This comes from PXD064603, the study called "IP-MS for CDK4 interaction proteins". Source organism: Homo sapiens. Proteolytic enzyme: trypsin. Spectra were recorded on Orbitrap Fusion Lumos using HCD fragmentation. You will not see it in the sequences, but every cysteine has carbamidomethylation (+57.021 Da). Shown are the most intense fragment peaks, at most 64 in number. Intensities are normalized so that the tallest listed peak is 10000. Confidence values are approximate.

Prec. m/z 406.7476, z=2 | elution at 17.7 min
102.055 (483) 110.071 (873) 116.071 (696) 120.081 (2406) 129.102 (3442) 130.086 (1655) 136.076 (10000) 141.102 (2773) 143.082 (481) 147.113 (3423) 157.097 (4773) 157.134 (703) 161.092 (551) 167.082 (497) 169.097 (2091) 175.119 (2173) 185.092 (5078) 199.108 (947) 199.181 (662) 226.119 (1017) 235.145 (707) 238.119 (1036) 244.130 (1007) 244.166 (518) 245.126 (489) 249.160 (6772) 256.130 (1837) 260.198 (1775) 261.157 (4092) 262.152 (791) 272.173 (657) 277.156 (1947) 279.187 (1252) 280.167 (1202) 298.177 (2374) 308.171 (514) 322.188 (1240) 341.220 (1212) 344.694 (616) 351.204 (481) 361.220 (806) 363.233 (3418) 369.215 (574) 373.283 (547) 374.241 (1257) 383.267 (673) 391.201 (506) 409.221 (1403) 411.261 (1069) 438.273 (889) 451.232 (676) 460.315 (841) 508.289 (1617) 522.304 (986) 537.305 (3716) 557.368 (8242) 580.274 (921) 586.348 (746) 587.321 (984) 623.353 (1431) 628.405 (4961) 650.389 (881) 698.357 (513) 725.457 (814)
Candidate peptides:
1. SPAPSILK: firm
Modifications: none; Chemical formula: C37H65N9O11; Cleavages seen: 7 of 7; Observed mass: 811.481 Da
Peaks accounted for:
m/z 147.11: y1
m/z 260.20: y2
m/z 373.28: y3
m/z 460.32: y4
m/z 557.37: y5
m/z 279.19: y5(2+)
m/z 628.41: y6
m/z 725.46: y7
m/z 363.23: y7(2+)
m/z 185.09: b2
m/z 256.13: b3
m/z 129.10: y1-H2O
m/z 130.09: y1-NH3
m/z 167.08: b2-H2O
m/z 238.12: b3-H2O
m/z 157.10: a2
m/z 280.17: int(PSI-H2O)
m/z 298.18: int(PSI)
m/z 369.22: int(APSI)
m/z 411.26: int(PSIL)